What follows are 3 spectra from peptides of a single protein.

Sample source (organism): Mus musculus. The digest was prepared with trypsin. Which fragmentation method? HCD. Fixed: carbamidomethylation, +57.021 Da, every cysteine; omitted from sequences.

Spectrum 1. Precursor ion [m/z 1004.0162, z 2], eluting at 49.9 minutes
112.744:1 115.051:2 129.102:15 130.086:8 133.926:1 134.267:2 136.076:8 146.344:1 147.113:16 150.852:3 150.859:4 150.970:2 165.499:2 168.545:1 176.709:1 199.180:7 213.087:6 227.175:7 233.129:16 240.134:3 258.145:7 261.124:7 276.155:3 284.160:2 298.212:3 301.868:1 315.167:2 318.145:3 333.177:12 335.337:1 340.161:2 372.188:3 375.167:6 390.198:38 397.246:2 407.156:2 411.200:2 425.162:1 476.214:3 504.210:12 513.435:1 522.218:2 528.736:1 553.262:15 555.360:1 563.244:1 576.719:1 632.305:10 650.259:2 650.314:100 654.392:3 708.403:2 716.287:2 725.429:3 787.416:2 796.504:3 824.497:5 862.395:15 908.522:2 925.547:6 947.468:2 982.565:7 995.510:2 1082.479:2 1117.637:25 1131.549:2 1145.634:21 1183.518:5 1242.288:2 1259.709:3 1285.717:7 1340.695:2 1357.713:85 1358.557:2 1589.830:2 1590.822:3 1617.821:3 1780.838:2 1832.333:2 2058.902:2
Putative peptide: LLAAERAVTGYPDPYGGEK (99%)
Marked peaks:
115.051	int GG
129.102	y1-H2O
130.086	y1-NH3
136.076	imm. Y
147.113	y1
199.180	a2
213.087	int PD
227.175	b2
233.129	int YP-CO
258.145	y2-H2O
261.124	int YP
276.155	y2
298.212	b3
315.167	y3-H2O
318.145	int GYP
333.177	y3
372.188	y4-H2O
375.167	int PYGG
390.198	y4
407.156	int YGGE
504.210	int PYGGE
553.262	y5
632.305	y6-H2O
650.314	y6
654.392	b6
708.403	b7-NH3
725.429	b7
796.504	a8
824.497	b8
862.395	y8
908.522	b9-NH3
925.547	b9
947.468	y18 2+
982.565	b10
1082.479	y10
1117.637	a11
1145.634	b11
1183.518	y11
1340.695	b13-NH3
1357.713	b13
1589.830	a15
1590.822	a15 isotope
1617.821	b15
1780.838	y17

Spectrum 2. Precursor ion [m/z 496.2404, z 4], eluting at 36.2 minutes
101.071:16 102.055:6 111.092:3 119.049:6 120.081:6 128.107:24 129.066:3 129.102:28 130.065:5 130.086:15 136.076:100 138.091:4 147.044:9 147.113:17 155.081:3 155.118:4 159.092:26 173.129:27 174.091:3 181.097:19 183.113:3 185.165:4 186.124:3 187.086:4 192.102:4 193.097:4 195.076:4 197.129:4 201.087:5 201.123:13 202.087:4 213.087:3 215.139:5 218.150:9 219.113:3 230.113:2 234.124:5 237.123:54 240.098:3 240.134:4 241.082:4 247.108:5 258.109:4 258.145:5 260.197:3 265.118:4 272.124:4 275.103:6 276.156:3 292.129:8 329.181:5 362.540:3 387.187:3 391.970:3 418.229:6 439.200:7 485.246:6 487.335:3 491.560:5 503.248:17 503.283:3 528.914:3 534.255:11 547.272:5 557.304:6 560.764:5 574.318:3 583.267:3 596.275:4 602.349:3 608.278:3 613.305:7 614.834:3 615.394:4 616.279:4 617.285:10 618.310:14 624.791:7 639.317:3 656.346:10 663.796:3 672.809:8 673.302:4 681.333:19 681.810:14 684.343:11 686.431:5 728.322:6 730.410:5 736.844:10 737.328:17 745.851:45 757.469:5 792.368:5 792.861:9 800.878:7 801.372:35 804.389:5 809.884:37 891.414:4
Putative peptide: VTYQELQDRCQREEK (99%)
Marked peaks:
101.071	imm. Q
102.055	imm. E
129.102	y1-H2O
130.086	y1-NH3
136.076	imm. Y
147.113	y1
173.129	a2
183.113	b2-H2O
201.123	b2
230.113	int QE-CO
237.123	int TY-CO
240.098	int QE-H2O
247.108	int TY-H2O
258.109	int QE
258.145	y2-H2O
265.118	int TY
276.156	y2
292.129	int YQ
387.187	y3-H2O
503.248	y7 2+
534.255	int YQEL
560.764	y8 2+
616.279	y9-NH3 2+
624.791	y9 2+
681.333	y10 2+
736.844	y11-H2O 2+
745.851	y11 2+
800.878	y12-H2O 2+
801.372	y12-NH3 2+
809.884	y12 2+
891.414	y13 2+

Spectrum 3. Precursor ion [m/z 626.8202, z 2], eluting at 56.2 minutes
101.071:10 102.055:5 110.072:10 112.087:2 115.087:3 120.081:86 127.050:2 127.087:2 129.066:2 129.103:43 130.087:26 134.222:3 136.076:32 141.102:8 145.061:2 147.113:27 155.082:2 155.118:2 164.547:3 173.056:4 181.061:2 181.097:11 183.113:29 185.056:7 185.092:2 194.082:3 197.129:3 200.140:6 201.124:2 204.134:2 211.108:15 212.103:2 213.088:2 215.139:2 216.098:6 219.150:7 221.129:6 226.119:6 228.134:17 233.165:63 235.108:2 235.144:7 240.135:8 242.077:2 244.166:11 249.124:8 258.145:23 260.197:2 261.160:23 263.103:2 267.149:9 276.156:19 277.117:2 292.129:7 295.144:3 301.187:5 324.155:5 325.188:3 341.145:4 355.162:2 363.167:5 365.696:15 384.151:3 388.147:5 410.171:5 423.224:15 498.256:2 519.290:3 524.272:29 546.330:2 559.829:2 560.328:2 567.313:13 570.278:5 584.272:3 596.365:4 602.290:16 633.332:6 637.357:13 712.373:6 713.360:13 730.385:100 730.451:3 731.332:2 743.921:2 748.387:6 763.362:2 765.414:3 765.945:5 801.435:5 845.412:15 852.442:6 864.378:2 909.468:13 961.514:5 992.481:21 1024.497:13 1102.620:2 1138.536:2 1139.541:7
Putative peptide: LFFDPNSREK (99%)
Marked peaks:
102.055	imm. E
112.087	imm. R-NH3
120.081	imm. F
129.103	y1-H2O
130.087	y1-NH3
147.113	y1
185.092	int DP-CO
212.103	int PN
213.088	int DP
233.165	a2
235.108	int FD-CO
258.145	y2-H2O
261.160	b2
263.103	int FD
267.149	int FF-CO
276.156	y2
295.144	int FF
365.696	y6 2+
410.171	int FFD
519.290	y4
570.278	y9 2+
633.332	y5
712.373	y6-H2O
713.360	y6-NH3
730.385	y6
845.412	y7
992.481	y8
1139.541	y9

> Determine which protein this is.
Epiplakin (Eppk1, Q8R0W0).